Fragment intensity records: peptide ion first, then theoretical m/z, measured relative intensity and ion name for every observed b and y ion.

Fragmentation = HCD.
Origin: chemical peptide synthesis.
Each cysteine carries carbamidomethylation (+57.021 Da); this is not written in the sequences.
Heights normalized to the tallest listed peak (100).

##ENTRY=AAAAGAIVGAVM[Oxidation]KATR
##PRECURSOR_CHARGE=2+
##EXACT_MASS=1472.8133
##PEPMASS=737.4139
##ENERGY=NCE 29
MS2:
143.081 (17) = b2
175.119 (8) = y1
214.119 (45) = b3
276.167 (5) = y2
285.156 (14) = b4
342.177 (50) = b5
347.204 (8) = y3
413.214 (99) = b6
425.234 (5) = y8²⁺
474.768 (10) = y9²⁺
475.299 (7) = y4
526.298 (44) = b7
531.310 (15) = y10²⁺
566.829 (9) = y11²⁺
595.340 (24) = y12²⁺
622.334 (10) = y5
625.367 (13) = b8
630.858 (27) = y13²⁺
666.377 (22) = y14²⁺
682.388 (5) = b9
701.895 (5) = y15²⁺
721.403 (13) = y6
753.425 (4) = b10
792.440 (15) = y7
849.461 (100) = y8
948.530 (94) = y9
1061.614 (40) = y10
1132.651 (11) = y11
1189.672 (27) = y12
1198.661 (1) = b14
1260.709 (5) = y13
1331.746 (1) = y14

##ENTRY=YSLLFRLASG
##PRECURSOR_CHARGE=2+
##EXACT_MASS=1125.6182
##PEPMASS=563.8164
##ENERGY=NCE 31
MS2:
163.071 (23) = y2
251.103 (36) = b2
364.187 (10) = b3
503.294 (14) = y5
650.362 (100) = y6
763.446 (90) = y7
780.440 (8) = b6
876.530 (68) = y8
963.562 (56) = y9
964.561 (39) = b8

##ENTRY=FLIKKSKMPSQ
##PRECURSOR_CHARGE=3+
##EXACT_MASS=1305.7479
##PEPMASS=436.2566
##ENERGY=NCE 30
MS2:
147.076 (100) = y1
234.108 (22) = y2
261.160 (84) = b2
315.721 (1) = b5²⁺
331.161 (46) = y3
359.237 (3) = b6²⁺
374.244 (6) = b3
403.215 (9) = y7²⁺
423.284 (4) = b7²⁺
462.202 (12) = y4
467.263 (51) = y8²⁺
488.804 (27) = b8²⁺
523.805 (78) = y9²⁺
537.331 (13) = b9²⁺
580.347 (67) = y10²⁺
580.847 (92) = b10²⁺
590.297 (3) = y5
630.434 (3) = b5
677.329 (24) = y6
717.466 (7) = b6
805.424 (41) = y7
845.561 (3) = b7
933.519 (9) = y8
976.601 (8) = b8

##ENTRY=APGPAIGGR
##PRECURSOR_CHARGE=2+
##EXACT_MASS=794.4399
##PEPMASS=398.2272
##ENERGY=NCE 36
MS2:
169.097 (21) = b2
175.119 (10) = y1
226.119 (17) = b3
232.140 (2) = y2
285.672 (31) = y6²⁺
289.162 (26) = y3
314.182 (2) = y7²⁺
323.171 (7) = b4
362.709 (8) = y8²⁺
402.246 (33) = y4
473.283 (40) = y5
570.336 (42) = y6
627.357 (100) = y7
724.410 (7) = y8

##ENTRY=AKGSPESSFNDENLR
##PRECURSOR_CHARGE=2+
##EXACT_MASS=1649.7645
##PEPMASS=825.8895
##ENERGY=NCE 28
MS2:
175.119 (6) = y1
200.139 (18) = b2
257.161 (4) = b3
344.193 (29) = b4
402.246 (6) = y3
531.289 (18) = y4
570.288 (6) = b6
646.315 (6) = y5
654.297 (35) = y11²⁺
657.320 (4) = b7
697.813 (6) = y12²⁺
726.323 (7) = y13²⁺
744.352 (4) = b8
760.358 (9) = y6
790.371 (24) = y14²⁺
891.421 (2) = b9
907.427 (10) = y7
994.459 (17) = y8
1081.491 (24) = y9
1120.491 (10) = b11
1210.533 (8) = y10
1249.533 (5) = b12
1307.586 (100) = y11
1363.576 (2) = b13
1394.618 (9) = y12
1451.640 (50) = y13
1476.660 (2) = b14

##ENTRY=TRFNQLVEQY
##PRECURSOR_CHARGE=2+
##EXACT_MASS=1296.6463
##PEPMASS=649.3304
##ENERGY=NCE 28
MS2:
182.081 (26) = y1
258.156 (2) = b2
310.140 (15) = y2
324.167 (6) = b5²⁺
380.709 (12) = b6²⁺
430.243 (9) = b7²⁺
439.182 (7) = y3
494.764 (5) = b8²⁺
519.267 (5) = b4
538.251 (2) = y4
647.326 (23) = b5
760.410 (44) = b6
859.478 (100) = b7
988.521 (61) = b8
1116.580 (17) = b9

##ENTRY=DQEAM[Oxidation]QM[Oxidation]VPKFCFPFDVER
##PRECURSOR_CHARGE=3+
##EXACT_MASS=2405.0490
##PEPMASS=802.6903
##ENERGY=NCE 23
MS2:
175.119 (3) = y1
244.093 (54) = b2
373.135 (28) = b3
381.693 (8) = y6²⁺
403.230 (5) = y3
444.173 (13) = b4
591.208 (8) = b5
669.297 (5) = b11²⁺
672.824 (5) = y10²⁺
719.266 (3) = b6
721.350 (100) = y11²⁺
749.312 (8) = b12²⁺
762.378 (28) = y6
770.884 (18) = y12²⁺
822.846 (10) = b13²⁺
844.402 (15) = y13²⁺
866.302 (5) = b7
908.431 (21) = y14²⁺
909.446 (18) = y7
965.370 (23) = b8
981.949 (36) = y15²⁺
1017.468 (56) = y16²⁺
1069.477 (5) = y8
1081.989 (72) = y17²⁺
1216.546 (3) = y9

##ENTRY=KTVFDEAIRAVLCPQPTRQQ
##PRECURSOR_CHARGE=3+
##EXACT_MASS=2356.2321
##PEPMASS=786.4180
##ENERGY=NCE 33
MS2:
147.076 (37) = y1
230.150 (15) = b2
275.135 (2) = y2
315.172 (2) = y5²⁺
329.218 (6) = b3
427.728 (7) = y7²⁺
476.287 (2) = b4
507.743 (2) = y8²⁺
530.793 (2) = b9²⁺
532.284 (4) = y4
566.311 (6) = b10²⁺
591.314 (4) = b5
615.846 (10) = b11²⁺
629.337 (39) = y5
672.388 (5) = b12²⁺
720.356 (2) = b6
727.388 (6) = y12²⁺
752.403 (9) = b13²⁺
757.395 (5) = y6
783.930 (6) = y13²⁺
819.449 (21) = y14²⁺
854.448 (38) = y7
883.970 (51) = y15²⁺
904.477 (2) = b8
913.485 (4) = b16²⁺
941.484 (41) = y16²⁺
1014.479 (12) = y8
1015.018 (83) = y17²⁺
1042.059 (5) = b18²⁺
1064.552 (100) = y18²⁺
1106.089 (11) = b19²⁺
1115.076 (79) = y19²⁺
1127.563 (10) = y9
1226.631 (4) = y10
1297.668 (2) = y11

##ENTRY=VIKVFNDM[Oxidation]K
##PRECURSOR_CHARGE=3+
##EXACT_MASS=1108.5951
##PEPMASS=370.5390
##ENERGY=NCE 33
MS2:
147.113 (36) = y1
213.160 (7) = b2
294.148 (100) = y2
341.255 (31) = b3
409.175 (30) = y3
440.323 (6) = b4
449.229 (31) = y7²⁺
505.771 (3) = y8²⁺
523.218 (31) = y4
670.286 (73) = y5
769.355 (79) = y6
897.450 (12) = y7

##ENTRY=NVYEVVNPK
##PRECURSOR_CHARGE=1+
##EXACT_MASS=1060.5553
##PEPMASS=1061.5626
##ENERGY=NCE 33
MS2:
147.113 (6) = y1
214.119 (41) = b2
244.166 (36) = y2
358.208 (49) = y3
377.182 (34) = b3
457.277 (26) = y4
506.225 (100) = b4
556.345 (15) = y5
605.293 (66) = b5
685.388 (8) = y6
704.361 (20) = b6
818.404 (5) = b7
848.451 (8) = y7
947.520 (1) = y8

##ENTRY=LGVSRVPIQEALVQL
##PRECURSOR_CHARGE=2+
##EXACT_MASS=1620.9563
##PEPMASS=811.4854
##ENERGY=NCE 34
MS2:
132.102 (10) = y1
171.113 (5) = b2
260.160 (42) = y2
270.181 (5) = b3
355.221 (5) = b7²⁺
357.213 (2) = b4
359.229 (11) = y3
411.763 (4) = b8²⁺
475.793 (43) = b9²⁺
513.314 (28) = b5
540.314 (100) = b10²⁺
575.833 (61) = b11²⁺
612.383 (34) = b6
632.375 (6) = b12²⁺
709.436 (5) = b7
822.520 (28) = b8
950.578 (16) = b9
1079.621 (21) = b10
1150.658 (45) = b11
1263.742 (40) = b12
1362.810 (31) = b13